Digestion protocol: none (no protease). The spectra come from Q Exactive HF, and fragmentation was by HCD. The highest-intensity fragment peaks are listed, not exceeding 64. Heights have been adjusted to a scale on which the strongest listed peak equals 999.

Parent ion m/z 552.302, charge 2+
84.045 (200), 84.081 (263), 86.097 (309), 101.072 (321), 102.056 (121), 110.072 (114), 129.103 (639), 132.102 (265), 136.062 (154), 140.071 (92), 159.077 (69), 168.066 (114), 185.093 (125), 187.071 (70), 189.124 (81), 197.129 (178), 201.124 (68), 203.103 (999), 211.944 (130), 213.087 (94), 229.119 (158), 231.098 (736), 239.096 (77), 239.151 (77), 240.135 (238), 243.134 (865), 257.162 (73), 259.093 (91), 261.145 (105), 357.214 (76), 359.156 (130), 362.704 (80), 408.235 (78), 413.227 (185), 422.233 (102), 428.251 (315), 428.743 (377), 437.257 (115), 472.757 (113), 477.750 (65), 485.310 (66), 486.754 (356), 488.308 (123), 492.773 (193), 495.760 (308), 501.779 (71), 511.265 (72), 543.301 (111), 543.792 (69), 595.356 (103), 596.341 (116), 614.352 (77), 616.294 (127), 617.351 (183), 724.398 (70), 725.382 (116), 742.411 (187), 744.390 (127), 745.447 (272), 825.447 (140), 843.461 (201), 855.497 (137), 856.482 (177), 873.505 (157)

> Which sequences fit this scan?
TEQKEKVEL
Assignment confidence: 99%

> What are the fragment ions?
E-H2O immonium at 84.045 | K-NH3 immonium at 84.081 | L/I immonium at 86.097 | Q immonium at 101.072 | E immonium at 102.056 | y1+ at 132.102 | internal VE-CO at 201.124 | a2+ at 203.103 | b2-H2O+ at 213.087 | internal VE at 229.119 | b2+ at 231.098 | y2-H2O+ at 243.134 | internal QK at 257.162 | y2+ at 261.145 | internal EKV at 357.214 | b3+ at 359.156 | b7-H2O++ at 413.227 | b7++ at 422.233 | y7-H2O++ at 428.251 | y7-NH3++ at 428.743 | y7++ at 437.257 | b8-H2O++ at 477.750 | internal KEKV at 485.310 | b8++ at 486.754 | y4+ at 488.308 | y8-H2O++ at 492.773 | y8++ at 501.779 | p-H2O++ at 543.301 | p-NH3++ at 543.792 | b5+ at 616.294 | y5+ at 617.351 | b6+ at 744.390 | y6+ at 745.447 | b7-H2O+ at 825.447 | b7+ at 843.461 | y7-H2O+ at 855.497 | y7-NH3+ at 856.482 | y7+ at 873.505

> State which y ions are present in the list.
y1, y2, y4, y5, y6, y7 and y8.

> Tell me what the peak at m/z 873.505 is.
The ion y7+ gives the peak at m/z 873.505; it corresponds to the last 7 residues (QKEKVEL), charge 1+.

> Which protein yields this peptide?
Protein DBF4 homolog A (DBF4, Q9UBU7), residues 369 to 377.

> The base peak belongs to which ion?
The peak at m/z 203.103 is a2+: the first 2 residues (TE), charge 1+, minus CO.